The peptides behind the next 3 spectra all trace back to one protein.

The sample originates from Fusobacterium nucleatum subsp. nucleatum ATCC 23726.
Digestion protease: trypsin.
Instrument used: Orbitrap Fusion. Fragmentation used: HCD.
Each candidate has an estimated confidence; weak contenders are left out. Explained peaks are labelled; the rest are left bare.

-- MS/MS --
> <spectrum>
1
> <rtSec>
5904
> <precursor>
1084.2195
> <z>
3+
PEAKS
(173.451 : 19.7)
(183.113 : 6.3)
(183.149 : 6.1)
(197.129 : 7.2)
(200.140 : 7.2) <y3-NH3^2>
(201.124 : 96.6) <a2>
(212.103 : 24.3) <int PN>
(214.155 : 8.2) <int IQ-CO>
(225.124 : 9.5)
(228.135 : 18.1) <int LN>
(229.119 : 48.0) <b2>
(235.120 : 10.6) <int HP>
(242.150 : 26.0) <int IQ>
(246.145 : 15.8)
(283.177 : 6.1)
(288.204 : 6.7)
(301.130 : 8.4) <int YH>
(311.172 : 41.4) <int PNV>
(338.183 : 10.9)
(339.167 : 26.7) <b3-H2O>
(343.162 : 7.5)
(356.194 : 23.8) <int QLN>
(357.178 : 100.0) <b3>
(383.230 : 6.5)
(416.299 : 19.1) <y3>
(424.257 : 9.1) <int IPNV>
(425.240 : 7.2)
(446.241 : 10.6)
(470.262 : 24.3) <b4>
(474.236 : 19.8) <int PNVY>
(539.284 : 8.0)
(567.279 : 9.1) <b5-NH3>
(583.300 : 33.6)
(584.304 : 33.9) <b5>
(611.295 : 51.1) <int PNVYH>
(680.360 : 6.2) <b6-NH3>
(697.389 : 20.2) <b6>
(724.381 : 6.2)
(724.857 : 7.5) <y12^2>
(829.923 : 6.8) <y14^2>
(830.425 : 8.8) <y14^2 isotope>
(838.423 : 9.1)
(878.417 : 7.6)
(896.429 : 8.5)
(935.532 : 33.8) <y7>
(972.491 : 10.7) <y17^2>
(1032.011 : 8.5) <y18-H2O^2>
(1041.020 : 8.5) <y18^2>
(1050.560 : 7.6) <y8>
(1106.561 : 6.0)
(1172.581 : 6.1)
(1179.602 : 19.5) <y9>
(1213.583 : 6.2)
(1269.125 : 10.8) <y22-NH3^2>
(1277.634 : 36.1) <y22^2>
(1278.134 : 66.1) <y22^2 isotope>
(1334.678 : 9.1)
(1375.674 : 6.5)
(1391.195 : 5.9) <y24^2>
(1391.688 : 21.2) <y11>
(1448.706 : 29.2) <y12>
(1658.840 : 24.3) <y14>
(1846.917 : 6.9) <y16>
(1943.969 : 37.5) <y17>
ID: DIQLNIPNVYHPSTPIGPDEDYNLEIRK 0.99

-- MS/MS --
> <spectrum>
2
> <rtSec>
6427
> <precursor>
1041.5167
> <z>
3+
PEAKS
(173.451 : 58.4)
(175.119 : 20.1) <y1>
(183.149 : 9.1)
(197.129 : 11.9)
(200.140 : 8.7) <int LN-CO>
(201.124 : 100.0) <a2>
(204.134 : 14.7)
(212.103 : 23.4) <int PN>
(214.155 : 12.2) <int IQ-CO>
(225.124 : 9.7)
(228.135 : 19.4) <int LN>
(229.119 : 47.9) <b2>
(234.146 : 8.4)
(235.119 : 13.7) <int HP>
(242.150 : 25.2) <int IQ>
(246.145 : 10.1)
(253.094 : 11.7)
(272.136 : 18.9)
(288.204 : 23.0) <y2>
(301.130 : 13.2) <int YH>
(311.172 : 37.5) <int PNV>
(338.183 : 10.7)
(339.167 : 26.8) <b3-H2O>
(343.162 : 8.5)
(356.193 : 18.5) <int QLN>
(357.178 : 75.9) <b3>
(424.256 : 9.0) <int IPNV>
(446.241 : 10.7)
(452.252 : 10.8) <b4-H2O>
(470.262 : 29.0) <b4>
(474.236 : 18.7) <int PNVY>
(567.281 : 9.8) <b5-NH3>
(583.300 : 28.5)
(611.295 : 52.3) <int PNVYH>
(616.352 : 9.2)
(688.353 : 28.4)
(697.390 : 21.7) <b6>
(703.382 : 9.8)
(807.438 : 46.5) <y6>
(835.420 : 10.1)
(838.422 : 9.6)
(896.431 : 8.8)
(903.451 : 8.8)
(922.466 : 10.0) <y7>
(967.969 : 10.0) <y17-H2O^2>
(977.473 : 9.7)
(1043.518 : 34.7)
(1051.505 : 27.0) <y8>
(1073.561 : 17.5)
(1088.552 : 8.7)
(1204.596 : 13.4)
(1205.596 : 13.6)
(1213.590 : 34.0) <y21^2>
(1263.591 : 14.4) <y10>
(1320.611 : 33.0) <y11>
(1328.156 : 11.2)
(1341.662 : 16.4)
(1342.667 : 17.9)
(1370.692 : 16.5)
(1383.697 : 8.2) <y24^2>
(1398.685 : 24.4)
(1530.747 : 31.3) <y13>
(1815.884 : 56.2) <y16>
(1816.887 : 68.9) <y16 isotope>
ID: DIQLNIPNVYHPSTPIGPDEDYNLEIR 0.99

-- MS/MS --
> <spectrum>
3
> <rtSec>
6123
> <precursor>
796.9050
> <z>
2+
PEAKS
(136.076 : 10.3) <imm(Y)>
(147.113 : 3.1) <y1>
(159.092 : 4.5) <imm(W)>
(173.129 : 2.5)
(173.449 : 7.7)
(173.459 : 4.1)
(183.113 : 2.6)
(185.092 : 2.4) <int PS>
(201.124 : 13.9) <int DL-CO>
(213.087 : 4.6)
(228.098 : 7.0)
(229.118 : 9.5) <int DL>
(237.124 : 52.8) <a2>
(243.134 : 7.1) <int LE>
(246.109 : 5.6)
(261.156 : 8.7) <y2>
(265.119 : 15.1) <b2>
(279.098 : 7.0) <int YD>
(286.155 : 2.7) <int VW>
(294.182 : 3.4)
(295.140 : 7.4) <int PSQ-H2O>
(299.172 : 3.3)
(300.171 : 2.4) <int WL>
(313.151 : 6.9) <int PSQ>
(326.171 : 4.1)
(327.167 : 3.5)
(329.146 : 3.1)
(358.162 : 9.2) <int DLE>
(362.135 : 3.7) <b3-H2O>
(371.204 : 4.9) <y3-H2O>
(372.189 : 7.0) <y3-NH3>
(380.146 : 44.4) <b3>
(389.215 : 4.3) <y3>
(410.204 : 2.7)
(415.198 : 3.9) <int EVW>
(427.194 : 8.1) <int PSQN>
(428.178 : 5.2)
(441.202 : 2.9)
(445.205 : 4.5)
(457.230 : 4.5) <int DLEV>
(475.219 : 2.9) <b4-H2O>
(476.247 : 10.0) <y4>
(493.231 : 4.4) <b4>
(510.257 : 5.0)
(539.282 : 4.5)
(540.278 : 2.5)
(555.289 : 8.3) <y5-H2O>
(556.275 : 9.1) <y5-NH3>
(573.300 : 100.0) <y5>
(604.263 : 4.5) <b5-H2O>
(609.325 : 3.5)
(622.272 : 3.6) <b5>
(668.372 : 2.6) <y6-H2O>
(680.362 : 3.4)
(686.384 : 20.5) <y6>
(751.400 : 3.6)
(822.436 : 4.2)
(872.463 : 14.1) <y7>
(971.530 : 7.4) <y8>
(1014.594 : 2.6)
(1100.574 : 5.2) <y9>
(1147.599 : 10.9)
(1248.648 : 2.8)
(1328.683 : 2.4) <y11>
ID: TYDLEVWLPSQNK 0.99
Probably mixed in: SGTVTPDIAAAVSEFK (2+), giving 246.109 -> b3 | 294.182 -> y2 | 510.257 -> y4 | 609.325 -> y5 | 680.362 -> y6 | 751.400 -> y7 | 822.436 -> y8 | 1147.599 -> y11 | 1248.648 -> y12

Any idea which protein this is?
Serine--tRNA ligase (serS, Q8RH11).

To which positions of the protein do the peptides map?
DIQLNIPNVYHPSTPIGPDEDYNLEIR (98-124), DIQLNIPNVYHPSTPIGPDEDYNLEIRK (98-125), TYDLEVWLPSQNK (332-344).

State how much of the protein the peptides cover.
Coverage by residue: 41 of 421 (10%).